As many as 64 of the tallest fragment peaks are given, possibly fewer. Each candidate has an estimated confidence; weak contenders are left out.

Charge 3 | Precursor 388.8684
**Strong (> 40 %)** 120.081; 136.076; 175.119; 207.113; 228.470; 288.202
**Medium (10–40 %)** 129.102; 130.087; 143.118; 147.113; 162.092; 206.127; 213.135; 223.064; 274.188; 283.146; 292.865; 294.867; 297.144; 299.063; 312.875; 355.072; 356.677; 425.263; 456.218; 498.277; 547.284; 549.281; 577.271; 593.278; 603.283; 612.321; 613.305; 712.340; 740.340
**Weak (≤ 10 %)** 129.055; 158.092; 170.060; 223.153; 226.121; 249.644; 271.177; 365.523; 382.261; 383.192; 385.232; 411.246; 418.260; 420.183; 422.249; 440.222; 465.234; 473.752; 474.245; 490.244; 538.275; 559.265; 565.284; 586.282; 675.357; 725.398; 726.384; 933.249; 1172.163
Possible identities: {"AFRDSYHLR": 0.99}
Elemental formula: C52H77N17O14
Share of listed intensity explained: 40%
Backbone bonds with an ion: 7 of 8
Protein's organism: Homo sapiens
Measured neutral mass: 1163.583 Da
Assignments:
120.081	F immonium
175.119	y1
136.076	Y immonium
288.202	y2
425.263	y3
213.135	y3++
740.340	b6
547.284	y8++
577.271	b5
712.340	a6
549.281	a5
465.234	y7-NH3++
538.275	y8-H2O++
158.092	y1-NH3
490.244	b4
559.265	b5-H2O
675.357	y5
271.177	y2-NH3
383.192	precursor-NH3+++
473.752	y7++

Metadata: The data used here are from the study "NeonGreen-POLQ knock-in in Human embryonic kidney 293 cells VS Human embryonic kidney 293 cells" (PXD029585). The sample material stems from Homo sapiens. Sample conditions: strain: HEK-293T; material: nuclear extract; extract: mNeonGreen-Trap immunoprecipitation. Proteolysis: trypsin. The instrument in this experiment was Orbitrap Exploris 480; ions were fragmented by HCD.